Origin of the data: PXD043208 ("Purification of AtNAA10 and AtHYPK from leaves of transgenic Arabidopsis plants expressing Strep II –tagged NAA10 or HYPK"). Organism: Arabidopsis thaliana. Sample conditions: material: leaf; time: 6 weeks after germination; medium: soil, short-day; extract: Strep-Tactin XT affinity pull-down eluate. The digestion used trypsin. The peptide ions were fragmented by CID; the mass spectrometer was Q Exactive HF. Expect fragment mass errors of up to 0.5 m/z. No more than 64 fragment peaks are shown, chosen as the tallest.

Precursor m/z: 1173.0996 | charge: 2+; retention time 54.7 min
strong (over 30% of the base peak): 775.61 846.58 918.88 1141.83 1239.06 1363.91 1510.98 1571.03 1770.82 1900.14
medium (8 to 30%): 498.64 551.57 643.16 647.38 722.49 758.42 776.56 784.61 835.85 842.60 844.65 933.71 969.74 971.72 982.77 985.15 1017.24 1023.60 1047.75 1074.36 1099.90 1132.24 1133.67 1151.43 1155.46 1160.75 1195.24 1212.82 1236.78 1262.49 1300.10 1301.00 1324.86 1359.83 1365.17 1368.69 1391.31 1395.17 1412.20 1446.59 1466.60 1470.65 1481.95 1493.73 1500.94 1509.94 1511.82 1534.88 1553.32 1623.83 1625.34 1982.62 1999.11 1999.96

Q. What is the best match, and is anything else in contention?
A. SLVKFFLM[Oxidation]TESISAPTTEAEK
Confidence: very high, 99%

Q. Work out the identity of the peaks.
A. 722.49 (b6), 775.61 (y7), 776.56 (y7 iso1), 835.85 (b7), 846.58 (y8), 933.71 (y9), 982.77 (b8), 1133.67 (y11), 1212.82 (b10), 1363.91 (y13), 1481.95 (b13-H2O), 1510.98 (y14), 1511.82 (y14 iso1), 1571.03 (b14), 1900.14 (y17-H2O), 1999.11 (b18), 1999.96 (b18 iso1)

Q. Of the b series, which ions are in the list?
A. b6, b7, b8, b10, b14 and b18.

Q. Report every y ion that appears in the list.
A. y7, y8, y9, y11, y13 and y14.